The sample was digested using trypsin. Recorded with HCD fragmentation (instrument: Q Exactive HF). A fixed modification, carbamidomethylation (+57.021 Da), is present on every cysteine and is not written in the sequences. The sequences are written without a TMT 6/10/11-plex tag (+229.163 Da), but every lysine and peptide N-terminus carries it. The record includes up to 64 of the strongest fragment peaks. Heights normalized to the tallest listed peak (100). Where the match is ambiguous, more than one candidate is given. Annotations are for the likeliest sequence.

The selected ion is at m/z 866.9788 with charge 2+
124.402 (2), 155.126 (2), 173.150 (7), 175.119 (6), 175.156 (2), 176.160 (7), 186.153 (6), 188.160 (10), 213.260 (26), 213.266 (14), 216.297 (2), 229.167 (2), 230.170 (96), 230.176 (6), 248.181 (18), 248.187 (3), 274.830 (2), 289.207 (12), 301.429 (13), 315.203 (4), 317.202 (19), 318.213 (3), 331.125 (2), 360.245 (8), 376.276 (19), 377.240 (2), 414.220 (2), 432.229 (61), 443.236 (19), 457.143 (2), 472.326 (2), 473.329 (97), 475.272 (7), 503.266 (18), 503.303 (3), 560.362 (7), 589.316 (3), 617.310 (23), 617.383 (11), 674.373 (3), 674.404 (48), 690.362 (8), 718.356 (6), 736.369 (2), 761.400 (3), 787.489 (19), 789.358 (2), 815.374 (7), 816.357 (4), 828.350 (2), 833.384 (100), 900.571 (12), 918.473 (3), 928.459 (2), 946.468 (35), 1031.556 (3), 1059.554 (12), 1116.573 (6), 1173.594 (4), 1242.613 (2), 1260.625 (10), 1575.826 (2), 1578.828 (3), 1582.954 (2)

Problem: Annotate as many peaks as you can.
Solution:
ion	m/z
y(1)	376.276
y(2)	473.329
y(3)	560.362
y(4)	617.383
y(5)	674.404
y(6)	787.489
y(7)	900.571
b(1)	317.202
b(2)	432.229
b(3)	503.266
b(4)	617.310
b(5)	718.356
b(6)	833.384
b(7)	946.468
b(8)	1059.554
b(9)	1116.573
b(10)	1173.594
b(11)	1260.625
b(2)-18	414.220
b(6)-18	815.374
b(6)-17	816.357
b(7)-18	928.459
b(11)-18	1242.613
a(1)	289.207
a(3)	475.272
a(4)	589.316
a(5)	690.362
a(7)	918.473
a(8)	1031.556
internal-NTD	331.125
intact tag	230.170

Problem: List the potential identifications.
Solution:
- SDANTDLIGGSPK - very high, 99%

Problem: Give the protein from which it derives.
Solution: Monocarboxylate transporter 1 (Slc16a1, P53986), residues 220 to 232.

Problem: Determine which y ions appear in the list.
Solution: y1, y2, y3, y4, y5, y6 and y7.

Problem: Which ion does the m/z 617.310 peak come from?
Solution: The identity of the m/z 617.310 peak is b(4): the first 4 residues (SDAN), charge 1+.

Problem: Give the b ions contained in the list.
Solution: b1, b2, b3, b4, b5, b6, b7, b8, b9, b10 and b11.